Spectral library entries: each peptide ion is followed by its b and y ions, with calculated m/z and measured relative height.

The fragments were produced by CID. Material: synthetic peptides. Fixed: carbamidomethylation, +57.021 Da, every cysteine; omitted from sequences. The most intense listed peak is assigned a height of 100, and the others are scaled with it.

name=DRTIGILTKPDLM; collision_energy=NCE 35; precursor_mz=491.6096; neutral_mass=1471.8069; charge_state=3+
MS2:
662.385 : 100 <b12++>;
656.373 : 66 <b6>;
704.365 : 60 <y6>;
385.232 : 59 <b7++>;
409.228 : 36 <y7++>;
435.756 : 28 <b8++>;
475.222 : 17 <y4>;
150.058 : 16 <y1>;
603.317 : 16 <y5>;
543.289 : 14 <b5>;
769.457 : 13 <b7>;
605.843 : 12 <b11++>;
817.449 : 12 <y7>;
352.686 : 12 <y6++>;
328.690 : 10 <b6++>;
870.504 : 6 <b8>;
263.142 : 4 <y2>;
499.803 : 2 <b9++>;
486.267 : 2 <b4>;
187.095 : 1 <b3++>;
272.135 : 1 <b2>;
272.148 : 1 <b5++>;
465.770 : 1 <y8++>;
373.183 : 1 <b3>;
601.347 : 1 <y11++>;
378.169 : 1 <y3>;
302.162 : 1 <y5++>;
494.281 : 1 <y9++>;
930.533 : 1 <y8>;
987.554 : 1 <y9>;
679.397 : 1 <y12++>

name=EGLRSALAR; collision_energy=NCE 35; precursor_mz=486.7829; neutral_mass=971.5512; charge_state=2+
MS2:
422.262 : 100 <y8++>;
798.447 : 19 <b8>;
517.309 : 19 <y5>;
175.119 : 9 <y1>;
727.410 : 7 <b7>;
430.277 : 6 <y4>;
456.257 : 5 <b4>;
246.156 : 5 <y2>;
359.240 : 4 <y3>;
843.516 : 4 <y8>;
614.326 : 3 <b6>;
393.751 : 2 <y7++>;
337.209 : 1 <y6++>;
187.071 : 1 <b2>;
543.289 : 1 <b5>;
364.208 : 1 <b7++>;
272.148 : 1 <b5++>;
300.155 : 1 <b3>;
786.494 : 1 <y7>;
307.666 : 1 <b6++>;
673.410 : 1 <y6>;
259.158 : 1 <y5++>

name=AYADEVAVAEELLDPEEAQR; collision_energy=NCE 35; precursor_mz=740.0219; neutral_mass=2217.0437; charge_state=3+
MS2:
844.380 : 100 <y7>;
819.388 : 87 <b8>;
700.339 : 83 <y12++>;
729.353 : 67 <y6>;
649.283 : 37 <b6>;
957.464 : 28 <y8>;
1261.595 : 28 <b12>;
365.180 : 19 <y6++>;
1148.511 : 18 <b11>;
720.320 : 16 <b7>;
890.425 : 16 <b9>;
1489.706 : 12 <b14>;
785.391 : 11 <y14++>;
503.257 : 11 <y4>;
600.299 : 10 <y10++>;
479.235 : 10 <y8++>;
1374.679 : 10 <b13>;
1019.468 : 9 <b10>;
632.300 : 8 <y5>;
992.479 : 8 <y18++>;
306.145 : 7 <b3>;
550.214 : 7 <b5>;
374.215 : 5 <y3>;
1070.548 : 5 <y9>;
303.178 : 5 <y2>;
421.172 : 4 <b4>;
899.447 : 4 <y16++>;
834.926 : 3 <y15++>;
422.693 : 3 <y7++>;
749.873 : 3 <y13++>;
316.654 : 1 <y5++>;
235.108 : 1 <b2>;
1199.590 : 1 <y10>;
1399.670 : 1 <y12>

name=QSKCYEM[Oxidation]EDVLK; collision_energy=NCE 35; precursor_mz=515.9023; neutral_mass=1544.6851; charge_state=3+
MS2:
504.223 : 100 <b4>;
750.370 : 69 <y6>;
603.335 : 52 <y5>;
375.689 : 38 <y6++>;
359.265 : 26 <y3>;
474.292 : 20 <y4>;
709.321 : 17 <y11++>;
700.297 : 17 <b11++>;
440.210 : 12 <y7++>;
260.197 : 11 <y2>;
594.221 : 11 <b9++>;
643.755 : 10 <b10++>;
472.186 : 9 <b7++>;
665.805 : 9 <y10++>;
344.193 : 7 <b3>;
147.113 : 5 <y1>;
398.668 : 5 <b6++>;
667.287 : 5 <b5>;
601.757 : 4 <y9++>;
879.413 : 4 <y7>;
521.742 : 3 <y8++>;
796.329 : 2 <b6>;
216.098 : 2 <b2>;
536.707 : 1 <b8++>;
302.171 : 1 <y5++>;
172.600 : 1 <b3++>;
1042.476 : 1 <y8>;
180.136 : 1 <y3++>;
943.365 : 1 <b7>;
334.147 : 1 <b5++>;
1072.407 : 1 <b8>